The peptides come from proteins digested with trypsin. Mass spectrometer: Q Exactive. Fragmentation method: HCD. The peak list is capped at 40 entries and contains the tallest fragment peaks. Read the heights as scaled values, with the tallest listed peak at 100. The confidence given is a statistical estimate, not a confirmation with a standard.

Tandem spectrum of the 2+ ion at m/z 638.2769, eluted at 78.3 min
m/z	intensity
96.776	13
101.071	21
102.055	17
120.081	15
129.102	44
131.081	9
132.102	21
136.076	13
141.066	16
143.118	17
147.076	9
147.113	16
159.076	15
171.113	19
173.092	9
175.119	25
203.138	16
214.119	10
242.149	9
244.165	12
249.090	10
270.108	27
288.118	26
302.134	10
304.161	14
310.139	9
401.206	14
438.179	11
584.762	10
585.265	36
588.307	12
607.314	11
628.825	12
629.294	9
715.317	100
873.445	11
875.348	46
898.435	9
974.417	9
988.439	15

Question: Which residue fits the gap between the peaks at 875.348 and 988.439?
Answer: A difference of 113.091 is observed; it matches leucine or isoleucine (L/I), residue mass 113.084.

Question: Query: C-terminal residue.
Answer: Glutamate, i.e. E.

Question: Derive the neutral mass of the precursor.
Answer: The m/z less the proton mass (1.00728), all multiplied by 2, is 1274.539 Da.

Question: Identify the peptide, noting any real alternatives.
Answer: GTELC(cam)PC(cam)RPGE
Estimated probability: 0.99
Lower-ranked matches: none close

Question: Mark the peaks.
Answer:
E immonium 102.055
a2 131.081
b2-H2O 141.066
b2 159.076
b3-H2O 270.108
b3 288.118
y3 302.134
b4 401.206
y7 2+ 438.179
y6 715.317
y7 875.348
b8 974.417
y8 988.439

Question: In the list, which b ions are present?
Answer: b2, b3, b4 and b8.

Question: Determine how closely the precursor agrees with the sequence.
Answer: The computed m/z is 638.2765; the error is therefore +0.7 ppm.

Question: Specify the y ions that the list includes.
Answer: y3, y6, y7 and y8.